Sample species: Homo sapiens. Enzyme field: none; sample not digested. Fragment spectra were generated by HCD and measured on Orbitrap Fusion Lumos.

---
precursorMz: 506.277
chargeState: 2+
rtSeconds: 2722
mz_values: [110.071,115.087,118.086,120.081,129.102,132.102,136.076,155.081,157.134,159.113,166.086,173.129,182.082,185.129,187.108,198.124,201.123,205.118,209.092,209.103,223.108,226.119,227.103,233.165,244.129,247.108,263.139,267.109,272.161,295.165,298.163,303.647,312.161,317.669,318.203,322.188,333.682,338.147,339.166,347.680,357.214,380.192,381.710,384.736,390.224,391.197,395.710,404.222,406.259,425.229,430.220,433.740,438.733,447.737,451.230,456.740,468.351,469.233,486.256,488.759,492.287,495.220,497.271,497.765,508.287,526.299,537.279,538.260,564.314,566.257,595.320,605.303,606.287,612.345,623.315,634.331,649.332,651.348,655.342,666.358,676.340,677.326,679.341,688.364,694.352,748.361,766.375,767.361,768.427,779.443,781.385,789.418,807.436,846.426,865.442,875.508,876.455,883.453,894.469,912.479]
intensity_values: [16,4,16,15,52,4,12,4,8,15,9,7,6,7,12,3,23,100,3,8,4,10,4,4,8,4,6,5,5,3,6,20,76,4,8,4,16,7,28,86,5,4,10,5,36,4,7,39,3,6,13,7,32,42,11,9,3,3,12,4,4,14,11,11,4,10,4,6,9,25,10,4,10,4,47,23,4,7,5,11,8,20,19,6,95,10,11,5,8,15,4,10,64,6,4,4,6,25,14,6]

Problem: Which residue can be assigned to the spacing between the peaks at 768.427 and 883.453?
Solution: Difference 115.026, in line with aspartate (D) (residue mass 115.027).

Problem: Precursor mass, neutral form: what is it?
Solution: First m/z − 1.00728, then × 2: 1010.539 Da.

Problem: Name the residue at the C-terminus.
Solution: Valine [V].

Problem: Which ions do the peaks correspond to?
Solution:
205.118,y(2)
694.352,b(6)
347.680,b(6)++
312.161,b(5)++
807.436,b(7)
623.315,b(5)
447.737,b(8)++
404.222,b(7)++
438.733,b(8)-H2O++
339.166,b(6)-NH3++
883.453,y(8)
201.123,internal LS
303.647,b(5)-NH3++
677.326,b(6)-NH3
118.086,y(1)
110.071,imm. H
779.443,a(7)
894.469,b(8)
495.220,internal DIEH
486.256,b(4)
187.108,y(2)-H2O
497.765,parent-NH3++
451.230,internal IEHA
497.271,parent-H2O++
666.358,a(6)
789.418,b(7)-H2O
606.287,b(5)-NH3
226.119,b(2)-H2O
595.320,a(5)
526.299,y(5)
209.103,internal HA
244.129,b(2)
157.134,internal AL-CO
768.427,y(7)
318.203,y(3)
676.340,b(6)-H2O
395.710,b(7)-NH3++
173.129,internal LS-CO
338.147,internal EHA
185.129,internal AL
876.455,b(8)-H2O
267.109,internal EH
272.161,internal ALS
655.342,y(6)
357.214,b(3)
605.303,b(5)-H2O
380.192,internal IEH
865.442,y(8)-H2O
227.103,b(2)-NH3
508.287,y(5)-H2O
322.188,internal HAL
469.233,b(4)-NH3

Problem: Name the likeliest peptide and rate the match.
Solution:
1. KDIEHALSV (confidence 99%)

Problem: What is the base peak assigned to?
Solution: m/z 205.118 is labelled y(2), which refers to the last 2 residues (SV), charge 1+.

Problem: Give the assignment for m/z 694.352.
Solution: m/z 694.352 is labelled b(6), which refers to the first 6 residues (KDIEHA), charge 1+.

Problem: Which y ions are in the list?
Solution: y1, y2, y3, y5, y6, y7 and y8.

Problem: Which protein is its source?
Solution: Torsin-1A (TOR1A, O14656), residues 234 to 242.